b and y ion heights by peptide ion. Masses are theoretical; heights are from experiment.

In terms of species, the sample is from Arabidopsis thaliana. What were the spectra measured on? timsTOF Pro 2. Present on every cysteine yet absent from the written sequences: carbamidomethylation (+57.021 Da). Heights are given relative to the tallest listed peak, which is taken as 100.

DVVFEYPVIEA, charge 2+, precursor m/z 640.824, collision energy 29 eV
215.103; 100.00 = b2
314.171; 69.34 = b3
590.282; 63.43 = b5
1062.551; 56.45 = b9
850.398; 47.31 = b7
528.303; 45.17 = y5
753.345; 41.41 = b6
691.366; 39.79 = y6
967.477; 22.05 = y8
949.467; 21.51 = b8
461.239; 13.44 = b4

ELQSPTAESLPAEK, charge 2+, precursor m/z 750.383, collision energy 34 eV
1129.573; 100.00 = y11
1257.632; 85.94 = y12
444.245; 85.21 = y4
557.329; 76.07 = y5
1042.542; 69.73 = y10
458.225; 59.86 = b4
644.361; 50.68 = y6
945.489; 47.19 = y9
1353.653; 47.19 = b13
844.441; 45.07 = y8
773.404; 38.72 = y7
1056.521; 38.04 = b10
727.362; 25.34 = b7

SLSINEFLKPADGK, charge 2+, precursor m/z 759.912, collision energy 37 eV
201.123; 100.00 = b2
487.251; 79.05 = y5
1318.700; 63.72 = y12
615.346; 56.45 = y6
728.430; 54.05 = y7
875.499; 32.25 = y8
1118.584; 29.83 = y10

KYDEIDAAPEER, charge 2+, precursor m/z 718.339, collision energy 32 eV
407.193; 100.00 = b3
649.319; 40.58 = b5
601.294; 34.16 = y5
530.257; 29.54 = y4
906.420; 26.68 = b8
764.346; 25.63 = b6
536.235; 25.27 = b4
672.331; 25.27 = y6
787.358; 24.19 = y7
900.442; 23.49 = y8
1307.575; 23.13 = y11
1029.485; 22.06 = y9
835.383; 18.15 = b7
1132.516; 16.37 = b10
1144.512; 6.41 = y10

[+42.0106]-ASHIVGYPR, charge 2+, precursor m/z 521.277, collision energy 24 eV
435.235; 100.00 = y3
704.409; 76.66 = y6
338.146; 71.00 = b3
591.325; 64.75 = y5
272.172; 58.54 = y2
451.230; 55.42 = b4
492.257; 49.73 = y4
928.500; 41.46 = y8

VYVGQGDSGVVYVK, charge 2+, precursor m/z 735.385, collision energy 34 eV
604.309; 100.00 = b6
1108.563; 85.01 = y11
263.139; 70.61 = b2
508.313; 67.48 = y4
409.245; 59.38 = y3
1323.658; 59.38 = b13
751.435; 52.49 = y7
1051.542; 49.37 = y10
547.287; 46.88 = b5
923.483; 44.38 = y9
664.403; 42.50 = y6
1207.632; 29.37 = y12
863.389; 18.75 = b9

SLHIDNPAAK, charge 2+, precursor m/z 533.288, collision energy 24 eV
338.182; 100.00 = b3
566.293; 84.38 = b5
865.453; 82.96 = y8
919.463; 82.28 = b9
500.283; 63.13 = y5
848.426; 62.40 = b8
728.394; 51.76 = y7
680.336; 31.20 = b6
386.240; 27.66 = y4
615.310; 18.44 = y6

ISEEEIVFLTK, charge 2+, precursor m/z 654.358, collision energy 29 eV
248.160; 100.00 = y2
508.313; 49.15 = y4
849.508; 45.14 = y7
1194.625; 37.72 = y10
607.381; 36.01 = y5
978.551; 35.42 = y8
588.251; 32.01 = b5

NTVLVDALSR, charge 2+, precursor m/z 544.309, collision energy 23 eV
773.452; 100.00 = y7
561.299; 91.21 = y5
660.367; 90.38 = y6
375.235; 82.42 = y3
872.520; 79.98 = y8
527.319; 72.80 = b5
973.568; 30.40 = y9

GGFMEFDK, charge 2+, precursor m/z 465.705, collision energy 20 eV
538.251; 100.00 = y4
669.291; 85.50 = y5
393.159; 59.13 = b4
409.208; 58.59 = y3
816.360; 52.15 = y6
784.297; 40.33 = b7